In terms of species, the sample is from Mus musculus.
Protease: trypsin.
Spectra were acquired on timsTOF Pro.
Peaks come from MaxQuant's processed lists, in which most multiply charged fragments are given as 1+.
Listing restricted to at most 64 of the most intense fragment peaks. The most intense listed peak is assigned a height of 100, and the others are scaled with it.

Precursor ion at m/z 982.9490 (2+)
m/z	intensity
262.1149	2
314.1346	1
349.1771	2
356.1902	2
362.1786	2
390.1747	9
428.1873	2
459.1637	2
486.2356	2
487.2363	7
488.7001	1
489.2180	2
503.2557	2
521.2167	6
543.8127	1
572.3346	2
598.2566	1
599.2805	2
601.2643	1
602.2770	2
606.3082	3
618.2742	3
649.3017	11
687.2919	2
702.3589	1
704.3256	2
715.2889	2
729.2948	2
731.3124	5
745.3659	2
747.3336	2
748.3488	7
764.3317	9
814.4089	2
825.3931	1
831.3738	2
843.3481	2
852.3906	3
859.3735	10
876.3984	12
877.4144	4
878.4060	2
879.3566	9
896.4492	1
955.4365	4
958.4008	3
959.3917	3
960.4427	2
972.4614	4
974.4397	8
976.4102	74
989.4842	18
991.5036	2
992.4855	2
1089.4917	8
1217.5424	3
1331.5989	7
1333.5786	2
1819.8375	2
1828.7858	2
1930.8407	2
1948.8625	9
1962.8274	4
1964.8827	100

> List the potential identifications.
1. FNQMLNQIPN(+0.98)DYHSSR - near certain

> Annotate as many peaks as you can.
1964.8827 (precursor); 976.4102 (y8); 989.4842 (b8); 876.3984 (b7); 649.3017 (y5); 859.3735 (b7-NH3); 764.3317 (y6); 390.1747 (b3); 879.3566 (y7); 1089.4917 (y9); 974.4397 (precursor-NH3^2); 1331.5989 (y11); 748.3488 (b6); 521.2167 (b4); 731.3124 (b6-NH3); 972.4614 (b8-NH3); 959.3917 (y8-NH3); 958.4008 (y8-H2O); 1217.5424 (y10); 852.3906 (b14^2); 349.1771 (y3); 486.2356 (y4); 356.1902 (internal LNQ); 262.1149 (b2); 362.1786 (a3); 488.7001 (y8^2)

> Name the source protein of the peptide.
Collagen alpha-1(XII) chain (Col12a1, Q60847), residues 2925 to 2940.